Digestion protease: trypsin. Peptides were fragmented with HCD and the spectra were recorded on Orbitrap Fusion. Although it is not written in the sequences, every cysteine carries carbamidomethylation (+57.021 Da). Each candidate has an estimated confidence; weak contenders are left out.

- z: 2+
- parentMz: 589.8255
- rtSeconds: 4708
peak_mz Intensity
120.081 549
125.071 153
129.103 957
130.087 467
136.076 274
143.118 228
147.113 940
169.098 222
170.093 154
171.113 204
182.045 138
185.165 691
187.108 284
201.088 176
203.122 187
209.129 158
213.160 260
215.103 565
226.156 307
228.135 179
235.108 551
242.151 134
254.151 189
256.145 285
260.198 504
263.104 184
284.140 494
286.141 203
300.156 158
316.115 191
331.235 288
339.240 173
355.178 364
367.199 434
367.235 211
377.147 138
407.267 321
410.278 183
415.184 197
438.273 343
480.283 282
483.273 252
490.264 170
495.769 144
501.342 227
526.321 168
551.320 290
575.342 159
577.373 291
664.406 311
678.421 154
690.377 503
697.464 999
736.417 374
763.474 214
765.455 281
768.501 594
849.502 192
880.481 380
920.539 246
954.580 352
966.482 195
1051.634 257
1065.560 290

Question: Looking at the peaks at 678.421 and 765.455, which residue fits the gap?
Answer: The residue mass of serine (S) is 87.032, which matches the gap of 87.034.

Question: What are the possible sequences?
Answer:
#1 LGQDSTGLFLK, 0.99

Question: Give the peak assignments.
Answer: y1-H2O+ = 129.103; y1+ = 147.113; imm(F) = 120.081; y2+ = 260.198; y1-NH3+ = 130.087; y8+ = 880.481; y3+ = 407.267; y5+ = 577.373; y10+ = 1065.560; y7+ = 765.455; a2+ = 143.118; b2+ = 171.113; y6+ = 678.421; y9-H2O++ = 495.769
Another precursor seems to contribute: KPWAPVGIALK [z=2] - b2+ = 226.156; y3+ = 331.235; b4+ = 483.273; y5+ = 501.342; y7+ = 697.464; b7+ = 736.417; y8+ = 768.501; b8+ = 849.502; b9+ = 920.539; y9+ = 954.580; y10+ = 1051.634